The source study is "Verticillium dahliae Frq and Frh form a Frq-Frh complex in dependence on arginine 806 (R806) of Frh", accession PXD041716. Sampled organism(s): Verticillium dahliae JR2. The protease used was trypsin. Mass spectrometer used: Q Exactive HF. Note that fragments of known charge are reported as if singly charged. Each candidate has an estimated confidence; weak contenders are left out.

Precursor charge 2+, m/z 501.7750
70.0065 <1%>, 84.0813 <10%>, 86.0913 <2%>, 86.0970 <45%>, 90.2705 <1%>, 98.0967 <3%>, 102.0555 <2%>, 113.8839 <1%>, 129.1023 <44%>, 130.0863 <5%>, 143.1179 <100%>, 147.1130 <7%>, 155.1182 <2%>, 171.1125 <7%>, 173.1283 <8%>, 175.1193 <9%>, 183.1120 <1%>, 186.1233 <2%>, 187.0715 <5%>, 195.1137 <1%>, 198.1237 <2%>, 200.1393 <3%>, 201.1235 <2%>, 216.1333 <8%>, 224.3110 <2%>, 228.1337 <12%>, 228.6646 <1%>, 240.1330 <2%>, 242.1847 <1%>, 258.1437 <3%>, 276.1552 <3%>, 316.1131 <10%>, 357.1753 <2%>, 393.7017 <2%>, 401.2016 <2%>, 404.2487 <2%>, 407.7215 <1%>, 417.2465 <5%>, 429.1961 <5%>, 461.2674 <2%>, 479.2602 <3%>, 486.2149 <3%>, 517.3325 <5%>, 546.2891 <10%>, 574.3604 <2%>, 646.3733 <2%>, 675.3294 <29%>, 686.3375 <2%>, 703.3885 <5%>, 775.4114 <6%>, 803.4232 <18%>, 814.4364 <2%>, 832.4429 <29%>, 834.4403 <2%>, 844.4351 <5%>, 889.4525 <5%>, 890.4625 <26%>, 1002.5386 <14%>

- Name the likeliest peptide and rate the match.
  [+57.0215]-LGEEIKEK
How sure: probable

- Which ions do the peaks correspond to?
  143.1179: a1
86.0970: immonium L/I
129.1023: y1-H2O
832.4429: y7
1002.5386: precursor
228.1337: b2
84.0813: immonium K-NH3
316.1131: int. GEE
147.1130: y1
171.1125: b1
775.4114: y6
429.1961: int. GEEI
187.0715: int. GE
517.3325: y4
130.0863: y1-NH3
486.2149: b4
276.1552: y2
258.1437: y2-H2O
200.1393: a2
102.0555: immonium E
357.1753: b3
404.2487: y3
646.3733: y5
814.4364: y7-H2O
407.7215: y7-H2O++
242.1847: int. IK

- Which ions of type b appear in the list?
  b1, b2, b3 and b4.